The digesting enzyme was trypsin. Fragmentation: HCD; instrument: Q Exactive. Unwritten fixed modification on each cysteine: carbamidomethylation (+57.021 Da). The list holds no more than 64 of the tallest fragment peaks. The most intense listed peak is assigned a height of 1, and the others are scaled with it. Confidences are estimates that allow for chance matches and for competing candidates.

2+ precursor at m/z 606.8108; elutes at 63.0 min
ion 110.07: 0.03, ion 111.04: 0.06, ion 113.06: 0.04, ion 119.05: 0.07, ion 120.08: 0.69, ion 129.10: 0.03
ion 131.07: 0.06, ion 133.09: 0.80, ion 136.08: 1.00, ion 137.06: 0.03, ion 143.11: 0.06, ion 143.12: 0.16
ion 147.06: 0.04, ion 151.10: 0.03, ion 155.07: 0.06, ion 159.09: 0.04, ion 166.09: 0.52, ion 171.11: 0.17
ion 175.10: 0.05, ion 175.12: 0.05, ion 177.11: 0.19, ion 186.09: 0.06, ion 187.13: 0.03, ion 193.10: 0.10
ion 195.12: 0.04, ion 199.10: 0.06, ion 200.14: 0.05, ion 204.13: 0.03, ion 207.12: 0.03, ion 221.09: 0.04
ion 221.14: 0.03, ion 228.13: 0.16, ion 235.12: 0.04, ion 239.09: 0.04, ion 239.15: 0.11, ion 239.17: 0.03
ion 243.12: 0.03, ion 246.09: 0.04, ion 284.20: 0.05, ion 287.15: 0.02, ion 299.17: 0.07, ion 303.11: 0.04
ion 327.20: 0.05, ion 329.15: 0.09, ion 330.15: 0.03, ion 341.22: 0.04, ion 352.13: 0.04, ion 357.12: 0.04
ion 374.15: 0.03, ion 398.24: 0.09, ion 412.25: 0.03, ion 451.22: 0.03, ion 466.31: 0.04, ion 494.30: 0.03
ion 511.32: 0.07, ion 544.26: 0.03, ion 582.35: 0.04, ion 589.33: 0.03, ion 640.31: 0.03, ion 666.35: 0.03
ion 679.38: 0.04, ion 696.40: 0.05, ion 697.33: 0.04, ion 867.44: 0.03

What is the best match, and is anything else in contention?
{"AVLNIANMGYF": "99%"}

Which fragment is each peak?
{"y1": 166.09, "y2": 329.15, "b2": 171.11, "b3": 284.20, "b4": 398.24, "b5": 511.32, "b6": 582.35, "b7": 696.40, "b5-NH3": 494.30, "b7-NH3": 679.38, "b9-NH3": 867.44, "a2": 143.12, "internal-AN": 186.09, "internal-GY-CO": 193.10, "internal-LN-CO": 200.14, "internal-GY": 221.09, "internal-LN": 228.13, "internal-NM": 246.09, "internal-NIA": 299.17, "internal-NMG": 303.11, "internal-VLN": 327.20, "internal-LNI": 341.22, "internal-MGY": 352.13, "internal-ANMG": 374.15, "internal-LNIA": 412.25, "imm F": 120.08, "imm Y": 136.08}

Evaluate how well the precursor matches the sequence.
The computed m/z is 606.8077; the error is therefore +5.1 ppm.

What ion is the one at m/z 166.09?
Peak m/z 166.09 -> y1: the last residue (F), charge 1+.

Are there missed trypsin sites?
No missed cleavages.